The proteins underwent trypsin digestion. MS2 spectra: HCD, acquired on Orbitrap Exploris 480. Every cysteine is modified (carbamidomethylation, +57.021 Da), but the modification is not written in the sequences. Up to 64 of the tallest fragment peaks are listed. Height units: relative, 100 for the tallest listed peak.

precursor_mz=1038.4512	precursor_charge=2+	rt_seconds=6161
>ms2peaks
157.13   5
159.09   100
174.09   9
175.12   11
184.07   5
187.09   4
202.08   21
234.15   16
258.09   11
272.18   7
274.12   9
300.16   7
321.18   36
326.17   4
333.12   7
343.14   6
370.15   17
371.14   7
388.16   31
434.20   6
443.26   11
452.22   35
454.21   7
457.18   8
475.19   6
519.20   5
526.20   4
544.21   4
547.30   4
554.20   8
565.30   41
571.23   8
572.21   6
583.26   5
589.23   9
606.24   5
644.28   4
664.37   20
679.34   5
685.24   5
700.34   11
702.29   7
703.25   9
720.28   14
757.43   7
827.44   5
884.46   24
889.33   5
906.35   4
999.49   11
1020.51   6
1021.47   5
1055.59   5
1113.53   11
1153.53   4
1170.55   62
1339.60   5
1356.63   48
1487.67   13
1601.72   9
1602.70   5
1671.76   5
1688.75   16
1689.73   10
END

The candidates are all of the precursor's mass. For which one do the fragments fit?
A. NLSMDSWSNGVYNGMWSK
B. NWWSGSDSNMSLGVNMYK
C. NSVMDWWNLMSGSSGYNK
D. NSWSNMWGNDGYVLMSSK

Answer: D
Matched b and y ions: 1 for A, 0 for B, 1 for C and 19 for D.

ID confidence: 99%
Peak labels:
234.15  y2
321.18  y3
452.22  y4
565.30  y5
664.37  y6
827.44  y7
884.46  y8
999.49  y9
1113.53  y10
1170.55  y11
1356.63  y12
1487.67  y13
1601.72  y14
1688.75  y15
202.08  b2
388.16  b3
475.19  b4
720.28  b6
906.35  b7
434.20  y4-H2O
547.30  y5-H2O
1153.53  y11-NH3
1339.60  y12-NH3
184.07  b2-H2O
370.15  b3-H2O
371.14  b3-NH3
457.18  b4-H2O
571.23  b5-H2O
572.21  b5-NH3
703.25  b6-NH3
889.33  b7-NH3
174.09  a2
274.12  internal SW
333.12  internal SNM
519.20  internal WSNM
159.09  immonium W